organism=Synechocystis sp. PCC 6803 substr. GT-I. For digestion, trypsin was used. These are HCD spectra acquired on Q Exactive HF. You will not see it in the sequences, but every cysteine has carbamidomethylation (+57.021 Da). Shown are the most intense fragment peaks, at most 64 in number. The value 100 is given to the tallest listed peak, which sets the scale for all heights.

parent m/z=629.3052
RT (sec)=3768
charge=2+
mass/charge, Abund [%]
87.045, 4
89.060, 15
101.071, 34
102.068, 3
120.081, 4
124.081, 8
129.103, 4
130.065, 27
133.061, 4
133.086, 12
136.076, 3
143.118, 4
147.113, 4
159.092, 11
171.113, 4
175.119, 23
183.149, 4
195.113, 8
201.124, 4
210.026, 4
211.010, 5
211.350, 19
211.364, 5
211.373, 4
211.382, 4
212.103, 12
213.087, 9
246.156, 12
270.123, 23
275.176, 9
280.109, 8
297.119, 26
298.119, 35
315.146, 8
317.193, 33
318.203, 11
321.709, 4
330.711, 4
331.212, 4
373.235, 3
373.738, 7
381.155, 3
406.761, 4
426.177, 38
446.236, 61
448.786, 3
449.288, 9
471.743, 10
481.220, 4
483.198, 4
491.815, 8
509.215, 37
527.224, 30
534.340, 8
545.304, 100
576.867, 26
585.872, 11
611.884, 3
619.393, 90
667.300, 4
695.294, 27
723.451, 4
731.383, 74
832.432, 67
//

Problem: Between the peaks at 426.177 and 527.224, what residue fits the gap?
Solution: Gap 101.047: threonine (T), residue mass 101.048.

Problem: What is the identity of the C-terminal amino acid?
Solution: Arginine [R].

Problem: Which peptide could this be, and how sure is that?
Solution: (-17.03)-QWQTWVEAAR
Estimated probability: 99%

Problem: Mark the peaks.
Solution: 101.071 = immonium Q | 159.092 = immonium W | 175.119 = y1 | 246.156 = y2 | 270.123 = a2 | 280.109 = b2-H2O | 298.119 = b2 | 315.146 = internal WQ | 317.193 = y3 | 426.177 = b3 | 446.236 = y4 | 471.743 = y8-H2O²⁺ | 509.215 = b4-H2O | 527.224 = b4 | 545.304 = y5 | 695.294 = b5-H2O | 731.383 = y6 | 832.432 = y7

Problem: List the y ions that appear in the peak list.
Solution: y1, y2, y3, y4, y5, y6 and y7.

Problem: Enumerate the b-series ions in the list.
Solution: b2, b3 and b4.